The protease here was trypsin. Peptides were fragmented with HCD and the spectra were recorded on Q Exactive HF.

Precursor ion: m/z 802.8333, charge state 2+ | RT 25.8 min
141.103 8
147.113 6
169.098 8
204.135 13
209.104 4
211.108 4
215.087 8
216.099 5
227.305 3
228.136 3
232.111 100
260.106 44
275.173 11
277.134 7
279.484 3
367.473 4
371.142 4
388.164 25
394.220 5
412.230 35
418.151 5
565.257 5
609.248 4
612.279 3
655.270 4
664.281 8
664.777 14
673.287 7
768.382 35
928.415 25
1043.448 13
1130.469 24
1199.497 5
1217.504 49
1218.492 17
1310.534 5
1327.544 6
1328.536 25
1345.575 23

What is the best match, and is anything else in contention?
C[Carbamidomethyl]VQSSDC[Carbamidomethyl]PC[Carbamidomethyl]VHAGK, probability 0.99

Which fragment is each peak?
- 232.111: a2
- 1217.504: y11
- 260.106: b2
- 768.382: y7
- 412.230: y4
- 928.415: y8
- 1328.536: y12-NH3
- 388.164: b3
- 1130.469: y10
- 1345.575: y12
- 664.777: y12-NH3++
- 1043.448: y9
- 204.135: y2
- 275.173: y3
- 664.281: y12-H2O++
- 673.287: y12++
- 1327.544: y12-H2O
- 147.113: y1
- 394.220: y4-H2O
- 216.099: int QS
- 565.257: int PC[Carbamidomethyl]VHA
- 1199.497: y11-H2O
- 371.142: b3-NH3
- 609.248: y11++
- 209.104: int HA
- 228.136: int VQ

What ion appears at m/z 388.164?
The ion b3 accounts for m/z 388.164: the first 3 residues (CVQ), charge 1+.

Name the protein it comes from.
von Willebrand factor (Vwf, Q8CIZ8), residues 342 to 355.